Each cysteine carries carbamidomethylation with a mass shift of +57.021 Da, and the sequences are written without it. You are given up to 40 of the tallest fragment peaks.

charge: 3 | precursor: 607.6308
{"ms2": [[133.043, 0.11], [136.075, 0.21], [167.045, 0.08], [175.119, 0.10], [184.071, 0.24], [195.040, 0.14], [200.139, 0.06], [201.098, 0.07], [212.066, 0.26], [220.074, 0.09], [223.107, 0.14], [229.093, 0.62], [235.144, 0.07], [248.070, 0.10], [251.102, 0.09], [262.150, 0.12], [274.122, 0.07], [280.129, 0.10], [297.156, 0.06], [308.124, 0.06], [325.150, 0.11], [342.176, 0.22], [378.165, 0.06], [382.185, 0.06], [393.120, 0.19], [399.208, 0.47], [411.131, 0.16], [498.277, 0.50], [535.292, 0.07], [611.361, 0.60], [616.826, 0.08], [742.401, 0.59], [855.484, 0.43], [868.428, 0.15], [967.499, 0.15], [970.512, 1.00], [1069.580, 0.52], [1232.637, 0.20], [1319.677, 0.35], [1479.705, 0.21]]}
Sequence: NNICSYVDLMLVHSR [confident]
Modifications: only the fixed ones
Intensity explained: 88%
Bonds covered: 13 of 14
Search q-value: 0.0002
Neutral mass: 1819.871 Da
Annotation: 133.04 is immonium C(cam), 136.08 is immonium Y, 175.12 is y1+, 201.10 is a2+, 212.07 is b2-NH3+, 220.07 is int CS-CO, 223.11 is int SY-CO, 229.09 is b2+, 248.07 is int CS, 251.10 is int SY, 262.15 is y2+, 274.12 is int IC, 325.15 is b3-NH3+, 342.18 is b3+, 378.17 is int YVD, 382.19 is y3-NH3+, 393.12 is int CSY-H2O, 399.21 is y3+, 411.13 is int CSY, 498.28 is y4+, 535.29 is y9++, 611.36 is y5+, 616.83 is y10++, 742.40 is y6+, 855.48 is y7+, 970.51 is y8+, 1069.58 is y9+, 1232.64 is y10+, 1319.68 is y11+, 1479.71 is y12+

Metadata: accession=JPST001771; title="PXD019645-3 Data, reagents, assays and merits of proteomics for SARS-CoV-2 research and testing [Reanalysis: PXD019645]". Sample conditions: material: cells. Proteins were cut into peptides with trypsin. Instrument | Orbitrap Fusion Lumos.